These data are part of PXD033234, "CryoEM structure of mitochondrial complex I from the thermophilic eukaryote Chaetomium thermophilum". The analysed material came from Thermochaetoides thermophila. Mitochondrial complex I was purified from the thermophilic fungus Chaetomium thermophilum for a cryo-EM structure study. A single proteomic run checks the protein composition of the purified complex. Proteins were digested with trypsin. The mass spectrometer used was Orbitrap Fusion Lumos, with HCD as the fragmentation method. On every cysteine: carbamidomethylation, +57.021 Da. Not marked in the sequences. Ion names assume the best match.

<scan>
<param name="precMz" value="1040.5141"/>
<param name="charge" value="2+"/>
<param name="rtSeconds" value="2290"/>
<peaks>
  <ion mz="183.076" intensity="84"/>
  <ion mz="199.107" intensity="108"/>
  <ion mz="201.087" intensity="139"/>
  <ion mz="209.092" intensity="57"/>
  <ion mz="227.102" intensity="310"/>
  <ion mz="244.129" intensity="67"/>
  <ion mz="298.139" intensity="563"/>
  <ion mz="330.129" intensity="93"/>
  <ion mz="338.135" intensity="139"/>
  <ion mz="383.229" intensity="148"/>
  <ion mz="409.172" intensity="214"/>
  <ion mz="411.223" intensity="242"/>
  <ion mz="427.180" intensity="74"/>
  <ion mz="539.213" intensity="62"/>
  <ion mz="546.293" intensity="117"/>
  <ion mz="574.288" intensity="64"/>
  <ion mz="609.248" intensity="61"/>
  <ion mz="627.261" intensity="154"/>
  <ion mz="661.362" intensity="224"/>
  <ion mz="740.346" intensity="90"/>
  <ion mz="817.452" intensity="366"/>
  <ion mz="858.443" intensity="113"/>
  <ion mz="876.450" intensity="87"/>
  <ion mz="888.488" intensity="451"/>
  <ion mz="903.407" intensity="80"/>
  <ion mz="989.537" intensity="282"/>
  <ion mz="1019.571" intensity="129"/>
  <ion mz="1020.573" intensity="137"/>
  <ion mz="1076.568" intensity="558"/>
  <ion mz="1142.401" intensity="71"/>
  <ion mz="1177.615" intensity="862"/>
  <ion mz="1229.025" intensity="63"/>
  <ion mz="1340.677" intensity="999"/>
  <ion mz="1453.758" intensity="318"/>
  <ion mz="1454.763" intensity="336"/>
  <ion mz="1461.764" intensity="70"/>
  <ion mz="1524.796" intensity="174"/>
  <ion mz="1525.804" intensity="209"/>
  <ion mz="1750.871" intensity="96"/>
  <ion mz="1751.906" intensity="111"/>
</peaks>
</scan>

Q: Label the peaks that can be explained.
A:
mz,ion
661.362,y6
817.452,y8 +GV
888.488,y9 +A
989.537,y10 +T
1076.568,y11 +S
1177.615,y12 +T
1340.677,y13 +Y
1453.758,y14 +L
1524.796,y15 +A
201.087,b2 +EA
330.129,b3 +E
427.180,b4 +P
627.261,b6 +EA
740.346,b7 +L
903.407,b8 +Y
183.076,b2-H2O
409.172,b4-H2O
609.248,b6-H2O
199.107,internal-EP-CO
209.092,internal-EP-H2O
227.102,internal-EP
244.129,internal-GVS
298.139,internal-AEP
411.223,internal-PEAL
574.288,internal-PEALY
1454.763,y14 iso1
1525.804,y15 iso1

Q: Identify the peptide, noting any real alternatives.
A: EAEPEALYTSTAGVSNATLR
Posterior probability: 0.99

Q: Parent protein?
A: Putative rab guanyl-nucleotide exchange factor (CTHT_0000130, G0RXR6, Chaetomium thermophilum), residues 707 to 726.

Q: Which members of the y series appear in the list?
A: y6, y8, y9, y10, y11, y12, y13, y14 and y15.